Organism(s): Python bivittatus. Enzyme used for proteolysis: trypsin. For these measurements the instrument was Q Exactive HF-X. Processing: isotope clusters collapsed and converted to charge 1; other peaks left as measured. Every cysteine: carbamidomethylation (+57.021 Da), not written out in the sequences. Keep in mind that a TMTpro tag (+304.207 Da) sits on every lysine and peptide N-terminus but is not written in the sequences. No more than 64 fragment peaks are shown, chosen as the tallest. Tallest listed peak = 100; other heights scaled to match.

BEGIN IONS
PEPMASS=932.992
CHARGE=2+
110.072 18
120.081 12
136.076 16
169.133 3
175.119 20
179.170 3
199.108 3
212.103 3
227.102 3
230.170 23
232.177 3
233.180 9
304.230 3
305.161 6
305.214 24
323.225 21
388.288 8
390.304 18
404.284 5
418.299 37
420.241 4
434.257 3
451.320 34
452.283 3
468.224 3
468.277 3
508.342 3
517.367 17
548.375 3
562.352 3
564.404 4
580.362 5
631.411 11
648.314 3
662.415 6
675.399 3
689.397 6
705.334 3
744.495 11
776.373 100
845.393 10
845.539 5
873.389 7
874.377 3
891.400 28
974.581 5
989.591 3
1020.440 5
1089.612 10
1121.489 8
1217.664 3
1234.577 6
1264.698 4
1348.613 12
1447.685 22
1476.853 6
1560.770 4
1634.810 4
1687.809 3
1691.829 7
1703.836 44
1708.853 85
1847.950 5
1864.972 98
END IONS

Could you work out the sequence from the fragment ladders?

The neutral mass of the precursor (m/z 932.992, 2+) is 1863.969 Da.

The y-ion series, read from the C-terminus, with a start of 19.018 (water plus a proton):
y1 175.119: +156.101 = R
y(n) 648.314: +473.195 = an open gap
y(n) 705.334: +57.020 = G
y(n) 776.373: +71.039 = A
y(n) 891.400: +115.027 = a gap consistent with D
y(n) 1020.440: +129.040 = E
y(n) 1121.489: +101.049 = T
y(n) 1234.577: +113.088 = L/I
y(n) 1348.613: +114.036 = N
y(n) 1447.685: +99.072 = V
What remains between the final y ion and the whole peptide (MH+)? 417.29 = L/I with the terminal +304.21

b-ion series, N-terminus onward, starting at 1.007 (a proton):
b1 418.299: +417.292 = L/I with the terminal +304.21
b2 517.367: +99.068 = V
b3 631.411: +114.044 = N
b4 744.495: +113.084 = L/I
b5 845.539: +101.044 = T
b6 974.581: +129.042 = E
b7 1089.612: +115.031 = a gap consistent with D
b(n) 1217.664: +128.052 = a mass that would fit Q, or A + G

Together the steps give LVNLTE(115.031 Da)AG(473.195 Da)R, with each open stretch written as its mass. I and L are not distinguished.

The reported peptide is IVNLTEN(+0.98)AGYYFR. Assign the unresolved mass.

N(+0.98) accounts for the 115.031 gap (calc. 115.027).
YYF accounts for the 473.195 gap (calc. 473.195).
Calculated mass 1863.969 Da; observed 1863.969 Da.

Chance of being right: 0.99
Fragment ions:
  120.081 immonium F
  136.076 immonium Y
  175.119 y1
  305.161 y2-NH3
  305.214 tag ion
  390.304 a1
  418.299 b1
  468.224 y3-NH3
  517.367 b2
  631.411 b3
  648.314 y4
  705.334 y5
  744.495 b4
  776.373 y6
  845.539 b5
  874.377 y7-NH3
  891.400 y7
  974.581 b6
  1020.440 y8
  1089.612 b7
  1121.489 y9
  1217.664 b9
  1234.577 y10
  1348.613 y11
  1447.685 y12
  1864.972 parent